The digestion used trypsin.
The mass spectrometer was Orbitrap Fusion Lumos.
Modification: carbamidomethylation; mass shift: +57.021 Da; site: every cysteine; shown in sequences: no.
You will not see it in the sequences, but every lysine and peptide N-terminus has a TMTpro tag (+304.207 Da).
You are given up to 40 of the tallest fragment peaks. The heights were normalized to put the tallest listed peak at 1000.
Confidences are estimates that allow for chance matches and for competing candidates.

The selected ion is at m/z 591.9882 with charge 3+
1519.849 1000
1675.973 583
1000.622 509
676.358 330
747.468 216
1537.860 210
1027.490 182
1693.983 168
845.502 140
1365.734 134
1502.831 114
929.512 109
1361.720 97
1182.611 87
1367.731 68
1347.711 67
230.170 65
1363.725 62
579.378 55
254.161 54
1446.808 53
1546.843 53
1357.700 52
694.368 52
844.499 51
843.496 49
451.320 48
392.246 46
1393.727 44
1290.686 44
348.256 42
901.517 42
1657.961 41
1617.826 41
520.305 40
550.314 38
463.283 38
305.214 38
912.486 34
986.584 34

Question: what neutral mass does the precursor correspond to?
Take the m/z, subtract 1.00728, multiply what remains by 3, and you get 1772.943 Da.

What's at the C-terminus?
Lysine, K.

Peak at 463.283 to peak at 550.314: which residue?
The two peaks differ by 87.031; this matches serine (S), residue mass 87.032.

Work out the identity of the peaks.
451.32: y(1); 579.38: y(3); 747.47: y(5); 1000.62: y(7); 392.25: b(1); 463.28: b(2); 550.31: b(3); 1027.49: b(7); 676.36: b(5)-98; 929.51: b(7)-98; 305.21: tag ion

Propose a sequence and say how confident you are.
SASGS(ph)PRPAGAK
ID confidence: 0.99

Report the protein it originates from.
Histone deacetylase complex subunit SAP130 (Sap130, Q8BIH0), residues 679 to 690.

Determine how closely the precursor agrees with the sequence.
Calc. m/z 591.9883, error -0.2 ppm.

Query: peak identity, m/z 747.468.
The ion observed at m/z 747.468 is y(5). It represents the last 5 residues (PAGAK), charge 1+.

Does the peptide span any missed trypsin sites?
No missed cleavages.